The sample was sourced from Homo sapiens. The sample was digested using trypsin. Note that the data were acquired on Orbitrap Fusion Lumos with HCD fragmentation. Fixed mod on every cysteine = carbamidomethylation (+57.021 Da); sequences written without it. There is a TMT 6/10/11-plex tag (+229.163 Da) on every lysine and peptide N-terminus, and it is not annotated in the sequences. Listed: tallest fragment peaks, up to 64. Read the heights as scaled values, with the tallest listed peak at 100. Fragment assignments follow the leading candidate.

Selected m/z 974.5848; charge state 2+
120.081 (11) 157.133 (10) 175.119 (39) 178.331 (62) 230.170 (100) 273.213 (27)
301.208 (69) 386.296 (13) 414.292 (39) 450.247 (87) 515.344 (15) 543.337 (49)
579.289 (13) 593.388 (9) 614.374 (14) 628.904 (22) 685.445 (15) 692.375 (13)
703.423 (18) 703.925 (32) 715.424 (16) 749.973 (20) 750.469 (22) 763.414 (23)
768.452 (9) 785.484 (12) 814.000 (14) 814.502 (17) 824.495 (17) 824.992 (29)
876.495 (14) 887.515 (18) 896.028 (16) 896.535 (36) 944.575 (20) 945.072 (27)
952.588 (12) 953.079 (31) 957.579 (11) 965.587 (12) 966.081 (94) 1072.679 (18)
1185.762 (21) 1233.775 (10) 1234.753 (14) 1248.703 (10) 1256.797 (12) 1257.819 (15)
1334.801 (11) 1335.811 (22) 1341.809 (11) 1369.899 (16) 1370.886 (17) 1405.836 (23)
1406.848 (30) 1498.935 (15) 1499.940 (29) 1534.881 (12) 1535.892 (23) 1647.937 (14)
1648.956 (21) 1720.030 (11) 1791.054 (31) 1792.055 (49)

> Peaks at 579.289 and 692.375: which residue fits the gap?
They sit 113.086 apart, and that matches leucine or isoleucine (L/I) (residue mass 113.084).

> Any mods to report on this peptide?
The answer is no.

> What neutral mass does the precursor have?
Neutral mass: 1947.155 Da; formula: (m/z − 1.00728) × 2.

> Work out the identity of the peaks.
175.119: y1 +R
450.247: y4 +AGF
579.289: y5 +E
692.375: y6 +I
763.414: y7 +A
876.495: y8 +L
1233.775: y9 +K
1334.801: y10 +T
1405.836: y11 +A
703.423: y11(2+)
1534.881: y12 +E
824.495: y13(2+) +L
301.208: b1 +A
414.292: b2 +L
543.337: b3 +E
614.374: b4 +A
715.424: b5 +T
1072.679: b6 +K
1185.762: b7 +L
593.388: b7(2+)
1256.797: b8 +A
628.904: b8(2+)
1369.899: b9 +I
685.445: b9(2+)
1498.935: b10 +E
749.973: b10(2+)
785.484: b11(2+) +A
814.000: b12(2+) +G
273.213: a1
386.296: a2
515.344: a3
965.587: precursor-H2O(2+)
966.081: precursor-NH3(2+)
120.081: imm F
230.170: intact tag
750.469: b10(2+) iso1
814.502: b12(2+) iso1
824.992: y13(2+) iso1
1406.848: y11 iso1

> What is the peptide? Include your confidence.
ALEATKLAIEAGFR - almost certain, 99%

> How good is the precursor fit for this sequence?
The theoretical value, m/z 974.5852, yields a relative error of -0.4 ppm.

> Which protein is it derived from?
Aldo-keto reductase family 1 member C1 (AKR1C1, Q04828), residues 34 to 47.